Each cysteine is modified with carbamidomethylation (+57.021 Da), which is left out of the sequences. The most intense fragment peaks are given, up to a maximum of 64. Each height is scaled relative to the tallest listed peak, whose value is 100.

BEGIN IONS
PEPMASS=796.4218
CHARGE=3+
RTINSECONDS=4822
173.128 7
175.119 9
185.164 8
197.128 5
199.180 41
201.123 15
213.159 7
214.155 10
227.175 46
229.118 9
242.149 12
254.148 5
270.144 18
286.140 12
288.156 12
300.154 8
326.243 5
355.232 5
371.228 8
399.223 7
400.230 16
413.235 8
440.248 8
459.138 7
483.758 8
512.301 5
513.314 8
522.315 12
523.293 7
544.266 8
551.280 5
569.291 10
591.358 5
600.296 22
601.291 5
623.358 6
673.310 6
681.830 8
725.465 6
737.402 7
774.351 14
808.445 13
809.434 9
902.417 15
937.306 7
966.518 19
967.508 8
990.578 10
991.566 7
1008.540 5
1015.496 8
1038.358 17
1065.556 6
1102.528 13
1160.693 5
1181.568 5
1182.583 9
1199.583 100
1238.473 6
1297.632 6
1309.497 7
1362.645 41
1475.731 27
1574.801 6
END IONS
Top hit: ILVEGISTVIYPSLQTEMTHR
P(correct): 90%
Chemical formula: C106H175N27O33S
Calculated monoisotopic mass: 2386.2566 Da
Precursor error: -5.5 ppm
Cleavages seen: 14 of 20
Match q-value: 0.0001
Neutral mass: 2386.244 Da
Order taken from the database: E4-G5, I6-T8, M18-H20
Marked peaks: 173.128 internal-IS-28; 175.119 y1; 185.164 internal-LV-28; 199.180 a2; 201.123 internal-IS; 213.159 internal-LV; 214.155 internal-LQ-28; 227.175 b2; 229.118 internal-VE; 242.149 internal-LQ; 270.144 internal-STV-18; 286.140 internal-VEG; 288.156 internal-STV; 300.154 internal-EGI; 326.243 b3; 399.223 internal-LVEG; 512.301 b5; 544.266 y4; 600.296 y10^2; 673.310 y5; 681.830 y11^2; 774.351 y6; 902.417 y7; 1015.496 y8; 1102.528 y9; 1181.568 y10-18; 1199.583 y10; 1362.645 y11; 1475.731 y12; 1574.801 y13

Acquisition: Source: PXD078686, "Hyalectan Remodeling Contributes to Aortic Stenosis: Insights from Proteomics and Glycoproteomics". Source species: Homo sapiens. Protease used: trypsin. Mass spectrometer: Q Exactive HF. Fragmentation method: HCD.